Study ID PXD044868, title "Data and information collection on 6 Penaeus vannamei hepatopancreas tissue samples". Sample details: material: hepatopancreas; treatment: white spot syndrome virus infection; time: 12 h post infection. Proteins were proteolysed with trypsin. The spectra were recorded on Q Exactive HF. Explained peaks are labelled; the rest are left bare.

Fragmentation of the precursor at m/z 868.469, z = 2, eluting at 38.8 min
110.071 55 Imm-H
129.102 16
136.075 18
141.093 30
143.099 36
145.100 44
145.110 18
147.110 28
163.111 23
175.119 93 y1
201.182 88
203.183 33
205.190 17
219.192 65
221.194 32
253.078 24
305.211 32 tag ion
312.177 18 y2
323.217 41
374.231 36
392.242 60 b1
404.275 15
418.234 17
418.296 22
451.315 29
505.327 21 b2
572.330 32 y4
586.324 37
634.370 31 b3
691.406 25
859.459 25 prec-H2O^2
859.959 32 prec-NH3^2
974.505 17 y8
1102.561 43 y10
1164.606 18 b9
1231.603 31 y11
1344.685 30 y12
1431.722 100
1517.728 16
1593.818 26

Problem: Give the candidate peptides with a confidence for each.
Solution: (+304.21)-SLEGASSVELFHR (confidence 0.99)

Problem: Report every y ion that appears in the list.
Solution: y1, y2, y4, y8, y10, y11 and y12.

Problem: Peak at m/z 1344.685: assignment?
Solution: For m/z 1344.685, the assignment is y12: the last 12 residues (LEGASSVELFHR), charge 1+.

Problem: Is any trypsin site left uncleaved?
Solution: Zero missed sites.

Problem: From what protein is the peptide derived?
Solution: Putative spectrin beta chain, non-erythrocytic 2 isoform X1 (C7M84_022168, A0A423U7J3), residues 945 to 957 (not unique: other genes encoding it, 1).